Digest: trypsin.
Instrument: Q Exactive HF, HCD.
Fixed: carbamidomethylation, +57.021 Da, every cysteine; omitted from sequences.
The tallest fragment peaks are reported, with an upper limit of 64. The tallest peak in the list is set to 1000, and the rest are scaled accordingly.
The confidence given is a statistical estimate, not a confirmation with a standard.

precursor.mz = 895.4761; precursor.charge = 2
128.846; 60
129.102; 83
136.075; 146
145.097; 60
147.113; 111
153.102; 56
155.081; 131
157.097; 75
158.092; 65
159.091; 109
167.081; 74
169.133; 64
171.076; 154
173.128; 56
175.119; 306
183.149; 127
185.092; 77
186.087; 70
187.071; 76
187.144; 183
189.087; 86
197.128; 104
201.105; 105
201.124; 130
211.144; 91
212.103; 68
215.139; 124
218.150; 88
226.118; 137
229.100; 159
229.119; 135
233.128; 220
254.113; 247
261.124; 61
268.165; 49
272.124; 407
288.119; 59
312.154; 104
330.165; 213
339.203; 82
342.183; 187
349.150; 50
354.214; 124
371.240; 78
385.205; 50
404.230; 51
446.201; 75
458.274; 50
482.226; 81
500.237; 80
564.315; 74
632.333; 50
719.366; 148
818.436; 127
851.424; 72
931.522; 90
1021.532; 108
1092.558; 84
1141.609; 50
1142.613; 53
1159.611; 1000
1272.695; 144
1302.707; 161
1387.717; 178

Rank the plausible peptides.
STTIDLPMLVSSSSPVR
Certainty: confident, 99%

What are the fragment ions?
175.119 y1
371.240 y3
458.274 y4
632.333 y6
719.366 y7
818.436 y8
931.522 y9
1159.611 y11
1272.695 y12
1387.717 y13
189.087 b2
158.092 y1-17
354.214 y3-17
1141.609 y11-18
171.076 b2-18
272.124 b3-18
385.205 b4-18
500.237 b5-18
157.097 SP-28 internal
167.081 SP-18 internal
169.133 PV-28 internal
183.149 LP-28 internal
185.092 SP internal
187.144 TI-28 internal
197.128 PV internal
201.105 PM-28 internal
201.124 ID-28 internal
211.144 LP internal
215.139 TI internal
229.100 PM internal
229.119 ID internal
312.154 TID-18 internal
330.165 TID internal
342.183 LPM internal
1142.613 y11-18 isotope

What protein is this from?
Pyruvate kinase (CHLRE_05g234700v5, A0A2K3DST4), residues 1794 to 1810.

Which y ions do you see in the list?
y1, y3, y4, y6, y7, y8, y9, y11, y12 and y13.